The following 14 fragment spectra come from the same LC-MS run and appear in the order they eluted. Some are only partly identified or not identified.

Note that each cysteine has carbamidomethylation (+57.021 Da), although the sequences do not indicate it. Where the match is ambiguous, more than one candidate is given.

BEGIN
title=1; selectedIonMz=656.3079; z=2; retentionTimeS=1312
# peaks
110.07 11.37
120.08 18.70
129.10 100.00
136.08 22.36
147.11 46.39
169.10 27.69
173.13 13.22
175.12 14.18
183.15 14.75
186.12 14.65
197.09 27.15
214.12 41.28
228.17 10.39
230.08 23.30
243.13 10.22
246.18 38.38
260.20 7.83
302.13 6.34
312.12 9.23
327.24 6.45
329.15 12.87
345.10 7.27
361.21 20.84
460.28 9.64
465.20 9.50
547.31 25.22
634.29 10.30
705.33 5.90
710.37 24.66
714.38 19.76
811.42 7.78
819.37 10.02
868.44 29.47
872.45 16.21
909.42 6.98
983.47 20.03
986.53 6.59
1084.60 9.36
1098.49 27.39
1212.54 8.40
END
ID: IETM(ox)NASEWGR via the M+2 peak (0.75)
Fragment annotation: 175.12 y1, 243.13 b2, 634.29 y5, 705.33 y6, 819.37 y7

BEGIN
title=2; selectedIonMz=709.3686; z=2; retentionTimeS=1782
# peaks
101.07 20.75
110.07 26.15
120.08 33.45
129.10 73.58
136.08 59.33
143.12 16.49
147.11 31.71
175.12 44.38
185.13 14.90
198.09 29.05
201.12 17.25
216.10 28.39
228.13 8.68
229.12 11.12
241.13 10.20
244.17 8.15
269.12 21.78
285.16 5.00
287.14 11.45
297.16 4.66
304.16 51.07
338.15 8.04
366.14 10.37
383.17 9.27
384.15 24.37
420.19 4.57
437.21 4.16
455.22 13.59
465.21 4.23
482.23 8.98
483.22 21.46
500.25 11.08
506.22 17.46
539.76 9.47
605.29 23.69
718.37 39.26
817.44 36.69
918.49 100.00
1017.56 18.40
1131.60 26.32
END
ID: GGTANVTVIVSDER (0.98)
Stretches of unproven order: G1-T3, S11-D12
Fragment annotation: 175.12 y1, 198.09 b3-H2O, 201.12 int(VT), 216.10 b3, 269.12 b4-H2O, 285.16 int(ANV), 287.14 b4, 304.16 y2, 383.17 b5-H2O, 384.15 b5-NH3, 482.23 b6-H2O, 483.22 b6-NH3, 500.25 b6, 506.22 y4, 605.29 y5, 718.37 y6, 817.44 y7, 918.49 y8, 1017.56 y9, 1131.60 y10

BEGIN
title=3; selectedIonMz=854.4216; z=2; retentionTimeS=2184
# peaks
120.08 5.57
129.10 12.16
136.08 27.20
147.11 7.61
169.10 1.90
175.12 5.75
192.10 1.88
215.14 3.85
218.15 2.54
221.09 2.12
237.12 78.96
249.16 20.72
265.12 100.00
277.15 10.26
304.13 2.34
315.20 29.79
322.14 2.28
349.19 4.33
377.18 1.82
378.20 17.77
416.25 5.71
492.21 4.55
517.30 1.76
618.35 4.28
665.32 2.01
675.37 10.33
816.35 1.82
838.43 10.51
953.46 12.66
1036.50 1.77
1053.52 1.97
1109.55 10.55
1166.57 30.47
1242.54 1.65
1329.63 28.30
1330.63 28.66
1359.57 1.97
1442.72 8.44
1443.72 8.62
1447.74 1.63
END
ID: TYIYGGVDYGTTTPAK via the M+1 peak (0.99)
Stretches of unproven order: T1-Y2, G6-V7
Fragment annotation: 129.10 y1-H2O, 136.08 Imm-Y, 147.11 y1, 169.10 int(PA), 218.15 y2, 221.09 int(YG), 237.12 a2, 249.16 int(YI-CO), 265.12 b2, 277.15 int(YI), 304.13 int(YGT-H2O), 315.20 y3, 322.14 int(YGT), 377.18 int(YGGV), 378.20 b3, 416.25 y4, 517.30 y5, 618.35 y6, 665.32 y13^2, 675.37 y7, 838.43 y8, 953.46 y9, 1109.55 y11, 1166.57 y12, 1329.63 y13, 1330.63 y13+i, 1442.72 y14, 1443.72 y14+i

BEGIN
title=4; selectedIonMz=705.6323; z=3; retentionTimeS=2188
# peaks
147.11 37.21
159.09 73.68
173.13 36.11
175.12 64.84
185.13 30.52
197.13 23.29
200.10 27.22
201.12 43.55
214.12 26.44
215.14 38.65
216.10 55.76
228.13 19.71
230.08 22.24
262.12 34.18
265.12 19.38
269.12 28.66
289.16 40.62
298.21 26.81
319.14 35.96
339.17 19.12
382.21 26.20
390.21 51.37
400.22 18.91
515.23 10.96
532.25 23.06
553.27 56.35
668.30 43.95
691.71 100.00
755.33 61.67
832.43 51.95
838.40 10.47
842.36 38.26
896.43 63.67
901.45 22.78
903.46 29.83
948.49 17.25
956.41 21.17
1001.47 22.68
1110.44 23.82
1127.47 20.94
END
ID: SQGTYTYWGNNSSDYTGGR via the M+1 peak (0.98)
Stretches of unproven order: S1-Q2, G3-W8, G9-N10
Fragment annotation: 159.09 Imm-W, 175.12 y1, 216.10 b2, 289.16 y3, 390.21 y4, 553.27 y5, 668.30 y6, 755.33 y7, 842.36 y8, 956.41 y9, 1110.44 y11-NH3, 1127.47 y11

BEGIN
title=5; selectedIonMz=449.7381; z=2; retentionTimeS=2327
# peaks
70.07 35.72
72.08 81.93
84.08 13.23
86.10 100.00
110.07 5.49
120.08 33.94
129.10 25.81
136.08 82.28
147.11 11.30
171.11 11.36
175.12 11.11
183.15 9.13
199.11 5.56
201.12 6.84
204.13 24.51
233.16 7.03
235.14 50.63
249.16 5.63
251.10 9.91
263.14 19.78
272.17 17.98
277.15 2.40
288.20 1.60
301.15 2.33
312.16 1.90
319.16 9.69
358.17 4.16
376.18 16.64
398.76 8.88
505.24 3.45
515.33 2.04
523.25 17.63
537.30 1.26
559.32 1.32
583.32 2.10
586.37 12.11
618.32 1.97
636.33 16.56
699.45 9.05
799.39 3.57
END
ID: VYLFGN(deam)GK (0.99)
Stretches of unproven order: none
Fragment annotation: 72.08 Imm-V, 84.08 Imm-K-NH3, 86.10 Imm-L/I, 120.08 Imm-F, 129.10 y1-H2O, 136.08 Imm-Y, 147.11 y1, 204.13 y2, 235.14 a2, 249.16 int(YL-CO), 263.14 b2, 277.15 int(YL), 301.15 y3-H2O, 319.16 y3, 358.17 y4-H2O, 376.18 y4, 523.25 y5, 636.33 y6, 799.39 y7

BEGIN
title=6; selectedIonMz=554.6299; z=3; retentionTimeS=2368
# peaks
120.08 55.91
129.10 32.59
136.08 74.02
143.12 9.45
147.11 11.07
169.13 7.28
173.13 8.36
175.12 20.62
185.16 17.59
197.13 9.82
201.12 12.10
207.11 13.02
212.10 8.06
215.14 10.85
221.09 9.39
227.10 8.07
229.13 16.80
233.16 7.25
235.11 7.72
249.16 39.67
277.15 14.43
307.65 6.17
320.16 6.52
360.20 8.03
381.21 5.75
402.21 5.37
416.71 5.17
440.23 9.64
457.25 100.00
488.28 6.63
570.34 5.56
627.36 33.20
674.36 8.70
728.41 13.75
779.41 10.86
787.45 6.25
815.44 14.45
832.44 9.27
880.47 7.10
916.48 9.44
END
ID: YLGNPSLTSTGIPNAR via the M+1 peak (0.99)
Stretches of unproven order: Y1-L2, G3-L7, N14-A15
Fragment annotation: 136.08 Imm-Y, 173.13 int(SL-CO), 175.12 y1, 197.13 int(LT-H2O), 201.12 int(SL), 212.10 int(NP), 215.14 int(LT), 229.13 y4^2, 249.16 a2, 277.15 b2, 360.20 y3, 440.23 y4-NH3, 457.25 y4, 570.34 y5, 627.36 y6, 728.41 y7, 815.44 y8, 916.48 y9

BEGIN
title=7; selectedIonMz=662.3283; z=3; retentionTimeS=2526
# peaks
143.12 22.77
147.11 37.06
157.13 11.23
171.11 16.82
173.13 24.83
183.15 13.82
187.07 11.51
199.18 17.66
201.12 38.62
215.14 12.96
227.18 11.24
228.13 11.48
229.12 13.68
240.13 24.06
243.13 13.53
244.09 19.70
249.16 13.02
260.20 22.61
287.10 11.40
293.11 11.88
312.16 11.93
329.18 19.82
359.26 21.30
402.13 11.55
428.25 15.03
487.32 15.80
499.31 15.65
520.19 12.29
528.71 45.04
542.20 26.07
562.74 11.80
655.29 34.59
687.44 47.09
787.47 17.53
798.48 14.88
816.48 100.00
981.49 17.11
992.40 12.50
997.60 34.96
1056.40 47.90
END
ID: AGM(ox)HELN(deam)GNDIESIQVLK (0.80); AGM(ox)HELNGN(deam)DIESIQVLK (0.10)
Same sequence; the site is what is uncertain.
Fragment annotation (top candidate): 147.11 y1, 173.13 int(SI-CO), 201.12 int(SI), 215.14 int(EL-CO), 228.13 int(QV), 229.12 int(LN(deam)), 243.13 int(EL), 260.20 y2, 287.10 int(N(deam)GN), 329.18 int(SIQ), 359.26 y3, 402.13 int(N(deam)GND), 428.25 int(SIQV), 487.32 y4, 520.19 b10-NH3^2, 528.71 b10^2, 542.20 b5, 655.29 b6, 687.44 y6, 798.48 y7-H2O, 816.48 y7, 992.40 b10-CH4SO, 1056.40 b10

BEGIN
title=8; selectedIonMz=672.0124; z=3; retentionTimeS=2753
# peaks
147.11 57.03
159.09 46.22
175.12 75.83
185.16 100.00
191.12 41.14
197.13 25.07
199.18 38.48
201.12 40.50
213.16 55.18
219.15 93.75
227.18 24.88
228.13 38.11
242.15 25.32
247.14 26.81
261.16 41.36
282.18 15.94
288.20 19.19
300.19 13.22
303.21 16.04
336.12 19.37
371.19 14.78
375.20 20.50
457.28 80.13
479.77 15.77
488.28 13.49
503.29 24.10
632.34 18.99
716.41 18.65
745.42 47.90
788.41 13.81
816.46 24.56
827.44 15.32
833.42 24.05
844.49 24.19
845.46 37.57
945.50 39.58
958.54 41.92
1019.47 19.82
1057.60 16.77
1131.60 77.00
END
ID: FVQM(ox)YGDVVLEMKPVNK via the M+1 peak (0.99)
Stretches of unproven order: F1-V2, M4-V8, M12-K13, P14-V15
Fragment annotation: 147.11 y1, 219.15 a2, 247.14 b2, 261.16 y2, 336.12 int(YGD), 371.19 int(GDVV), 375.20 b3, 457.28 y4, 479.77 y8^2, 716.41 y6, 827.44 y7-H2O, 845.46 y7, 958.54 y8, 1057.60 y9

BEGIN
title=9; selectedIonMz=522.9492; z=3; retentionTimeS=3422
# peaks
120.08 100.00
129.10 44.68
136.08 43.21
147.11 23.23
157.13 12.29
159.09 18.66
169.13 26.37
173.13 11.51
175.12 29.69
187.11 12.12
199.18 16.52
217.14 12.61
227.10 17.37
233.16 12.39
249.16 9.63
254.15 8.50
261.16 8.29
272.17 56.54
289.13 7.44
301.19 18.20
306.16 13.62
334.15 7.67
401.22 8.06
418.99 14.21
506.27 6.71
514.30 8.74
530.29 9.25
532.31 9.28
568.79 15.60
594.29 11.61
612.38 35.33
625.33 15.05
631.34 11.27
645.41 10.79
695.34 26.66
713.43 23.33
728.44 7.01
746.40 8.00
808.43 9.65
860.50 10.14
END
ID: LGITFPEITAM(ox)QTK via the M+1 peak (0.90)
Stretches of unproven order: L1-F5, P6-E7, A10-T13
Fragment annotation: 120.08 Imm-F, 129.10 y1-H2O, 147.11 y1, 289.13 y5-NH3^2, 514.30 b5-H2O, 530.29 y5-CH4SO, 532.31 b5, 594.29 y5, 631.34 y6-CH4SO, 695.34 y6, 808.43 y7

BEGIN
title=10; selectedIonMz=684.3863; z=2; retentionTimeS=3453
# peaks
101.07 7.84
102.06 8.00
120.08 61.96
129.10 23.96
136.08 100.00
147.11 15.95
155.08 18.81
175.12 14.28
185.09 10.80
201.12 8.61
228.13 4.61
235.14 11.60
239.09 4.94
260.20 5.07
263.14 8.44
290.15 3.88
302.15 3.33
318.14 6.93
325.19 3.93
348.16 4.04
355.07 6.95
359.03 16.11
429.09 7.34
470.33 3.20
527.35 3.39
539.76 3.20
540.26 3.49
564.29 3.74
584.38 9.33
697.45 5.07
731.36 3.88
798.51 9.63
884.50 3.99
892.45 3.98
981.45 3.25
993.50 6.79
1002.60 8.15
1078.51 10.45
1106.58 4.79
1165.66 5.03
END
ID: TTYGFTLGGPIIK (0.99)
Stretches of unproven order: G4-F5, P10-I11
Fragment annotation: 120.08 Imm-F, 129.10 y1-H2O, 136.08 Imm-Y, 147.11 y1, 155.08 int(GP), 185.09 b2-H2O, 228.13 int(LGG), 260.20 y2, 325.19 int(LGGP), 348.16 b3-H2O, 470.33 y4, 527.35 y5, 584.38 y6, 697.45 y7, 798.51 y8, 1002.60 y10, 1165.66 y11

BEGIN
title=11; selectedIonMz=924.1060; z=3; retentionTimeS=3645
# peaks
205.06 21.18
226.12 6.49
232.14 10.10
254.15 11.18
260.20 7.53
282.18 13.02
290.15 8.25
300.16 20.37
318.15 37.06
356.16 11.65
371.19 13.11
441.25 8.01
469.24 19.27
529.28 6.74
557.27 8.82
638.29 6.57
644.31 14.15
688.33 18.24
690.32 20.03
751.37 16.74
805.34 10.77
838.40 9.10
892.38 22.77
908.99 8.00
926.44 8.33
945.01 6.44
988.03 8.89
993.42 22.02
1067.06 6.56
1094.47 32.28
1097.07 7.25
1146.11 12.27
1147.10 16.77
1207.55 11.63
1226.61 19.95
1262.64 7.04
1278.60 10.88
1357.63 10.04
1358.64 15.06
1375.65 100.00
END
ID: ALDAWSPANPGSNIPALTTSDTNNEGR via the M+1 peak (0.55); ALDAWSPANPGSN(deam)IPALTTSDTNNEGR (0.40)
The extra dalton could be deamidation or an isotope peak.
Fragment annotation (top candidate): 232.14 y2, 282.18 int(IPA), 300.16 b3, 356.16 int(NPGS), 371.19 b4, 469.24 int(PGSNI), 529.28 a5, 557.27 b5, 644.31 b6, 688.33 y13^2, 690.32 y6, 805.34 y7, 892.38 y8, 926.44 b9, 993.42 y9, 1094.47 y10, 1207.55 y11, 1278.60 y12, 1357.63 y13-H2O, 1358.64 y13-H2O+i, 1375.65 y13

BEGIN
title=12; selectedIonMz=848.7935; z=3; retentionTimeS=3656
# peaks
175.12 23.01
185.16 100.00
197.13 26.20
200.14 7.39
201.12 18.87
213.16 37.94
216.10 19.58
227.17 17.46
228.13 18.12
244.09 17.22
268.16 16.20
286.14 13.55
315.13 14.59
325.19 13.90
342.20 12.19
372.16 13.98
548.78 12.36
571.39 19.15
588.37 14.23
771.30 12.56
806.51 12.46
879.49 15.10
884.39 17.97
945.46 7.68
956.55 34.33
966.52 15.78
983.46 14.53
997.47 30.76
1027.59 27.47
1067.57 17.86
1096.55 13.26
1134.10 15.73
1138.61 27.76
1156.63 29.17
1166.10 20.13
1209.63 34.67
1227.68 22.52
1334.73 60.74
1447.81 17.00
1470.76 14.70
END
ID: VLGDLSM(ox)NHIIPVATSYQSQLLK via the M+1 peak (0.90)
Stretches of unproven order: V1-L2, G3-H9, P12-V13, Y17-Q18, S19-K23
Fragment annotation: 185.16 a2, 197.13 int(PV), 201.12 int(LS), 213.16 b2, 216.10 int(QS), 227.17 int(II), 268.16 int(PVA), 286.14 int(LGD), 548.78 b10^2, 588.37 y5, 879.49 y7, 966.52 y8, 983.46 b9, 1067.57 y9, 1096.55 b10, 1134.10 y21-CH4SO^2, 1138.61 y10, 1166.10 y21^2, 1209.63 b11, 1334.73 y12, 1447.81 y13

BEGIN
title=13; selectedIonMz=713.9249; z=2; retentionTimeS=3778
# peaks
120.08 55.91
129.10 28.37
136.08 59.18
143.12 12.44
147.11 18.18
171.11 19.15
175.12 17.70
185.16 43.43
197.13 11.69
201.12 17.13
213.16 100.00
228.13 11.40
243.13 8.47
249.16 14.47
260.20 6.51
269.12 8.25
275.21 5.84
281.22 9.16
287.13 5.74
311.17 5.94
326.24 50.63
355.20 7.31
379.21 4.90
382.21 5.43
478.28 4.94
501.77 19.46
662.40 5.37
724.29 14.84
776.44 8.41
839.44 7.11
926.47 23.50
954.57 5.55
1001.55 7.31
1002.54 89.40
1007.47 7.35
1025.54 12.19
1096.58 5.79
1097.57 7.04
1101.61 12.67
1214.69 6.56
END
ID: VLIVPQ(deam)NFVVAAR (0.90); VLIVPQN(deam)FVVAAR (0.05)
Same sequence; the site is what is uncertain.
Stretches of unproven order: V1-L2, P5-Q6, F8-A12
Fragment annotation (top candidate): 120.08 Imm-F, 143.12 int(VA-CO), 171.11 int(VA), 175.12 y1, 185.16 a2, 197.13 int(VP), 213.16 b2, 326.24 b3, 501.77 y9^2, 662.40 y6, 776.44 y7, 1002.54 y9, 1101.61 y10, 1214.69 y11

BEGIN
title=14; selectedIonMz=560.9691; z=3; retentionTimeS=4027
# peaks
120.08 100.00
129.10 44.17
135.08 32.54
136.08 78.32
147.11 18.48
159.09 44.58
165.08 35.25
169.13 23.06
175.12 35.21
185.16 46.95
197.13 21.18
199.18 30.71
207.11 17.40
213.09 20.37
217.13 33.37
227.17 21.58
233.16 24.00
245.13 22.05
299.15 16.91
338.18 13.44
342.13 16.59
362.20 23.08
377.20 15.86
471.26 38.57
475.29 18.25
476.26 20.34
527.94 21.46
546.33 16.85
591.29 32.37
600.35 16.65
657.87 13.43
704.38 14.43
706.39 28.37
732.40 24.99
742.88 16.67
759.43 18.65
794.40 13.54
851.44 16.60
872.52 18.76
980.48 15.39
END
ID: VPFLDKEFLDVAMR via the M+1 peak (0.99)
Stretches of unproven order: V1-P2, F3-K6, A12-M13
Fragment annotation: 120.08 Imm-F, 169.13 a2, 175.12 y1, 197.13 b2, 377.20 y3, 476.26 y4, 591.29 y5, 704.38 y6, 851.44 y7, 980.48 y8

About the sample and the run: Proteolytic enzyme: trypsin. MS instrument: Q Exactive HF.